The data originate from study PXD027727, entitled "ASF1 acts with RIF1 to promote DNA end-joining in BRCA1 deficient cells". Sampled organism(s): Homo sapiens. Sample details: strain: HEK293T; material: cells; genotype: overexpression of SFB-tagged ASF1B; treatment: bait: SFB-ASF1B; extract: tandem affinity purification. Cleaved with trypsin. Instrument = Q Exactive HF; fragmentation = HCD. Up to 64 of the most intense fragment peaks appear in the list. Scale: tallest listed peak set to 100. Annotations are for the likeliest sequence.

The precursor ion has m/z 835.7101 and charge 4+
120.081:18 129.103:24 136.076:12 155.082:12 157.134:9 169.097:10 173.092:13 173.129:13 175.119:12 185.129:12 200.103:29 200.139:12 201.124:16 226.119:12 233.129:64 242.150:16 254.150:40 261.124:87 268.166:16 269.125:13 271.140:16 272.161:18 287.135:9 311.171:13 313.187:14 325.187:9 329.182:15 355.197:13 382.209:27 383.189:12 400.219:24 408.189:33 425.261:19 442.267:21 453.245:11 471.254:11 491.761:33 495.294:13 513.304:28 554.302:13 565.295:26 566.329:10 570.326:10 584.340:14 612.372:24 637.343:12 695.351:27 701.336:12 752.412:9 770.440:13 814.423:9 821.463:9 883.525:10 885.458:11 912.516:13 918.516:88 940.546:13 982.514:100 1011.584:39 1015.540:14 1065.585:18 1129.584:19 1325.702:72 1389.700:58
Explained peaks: y1 at 175.119; y3 at 425.261; y4 at 554.302; y5 at 701.336; y6 at 814.423; y7 at 885.458; y8 at 982.514; y8++ at 491.761; y9 at 1129.584; y9++ at 565.295; y11 at 1389.700; y11++ at 695.351; b2 at 200.139; b3 at 329.182; b4 at 442.267; b5 at 513.304; b6 at 612.372; b8 at 770.440; b9 at 883.525; b10 at 940.546; b11 at 1011.584; y5-CH4SO at 637.343; y7-CH4SO at 821.463; y8-CH4SO at 918.516; y9-CH4SO at 1065.585; y11-CH4SO at 1325.702; b3-H2O at 311.171; b5-H2O at 495.294; internal AT-H2O at 155.082; internal LA-CO at 157.134; internal PA at 169.097; internal AT at 173.092; internal SL-CO at 173.129; internal LA at 185.129; internal AQ at 200.103; internal SL at 201.124; internal PY-CO at 233.129; internal ALG at 242.150; internal SAL-H2O at 254.150; internal PY at 261.124; internal QAS-H2O at 269.125; internal AAQ at 271.140; internal SAL at 272.161; internal QAS at 287.135; internal ALGA at 313.187; internal QASL at 400.219; internal PYF at 408.189; immonium F at 120.081; immonium Y at 136.076
Potential peptides:
1. AKELAVSALGAIATAAQASLLPYFPAIM(+15.99)EHLR [secure]
Modified residues: oxidation on M28
Precursor error: +1.6 ppm
Explained intensity: 86%
Backbone bonds with an ion: 18 of 31
Source protein: Importin-4 (IPO4, Q8TEX9)
Measured neutral mass: 3338.811 Da
Order not shown by the fragments: A1-K2, S7-A8, I12-L21, P22-Y23, H30-L31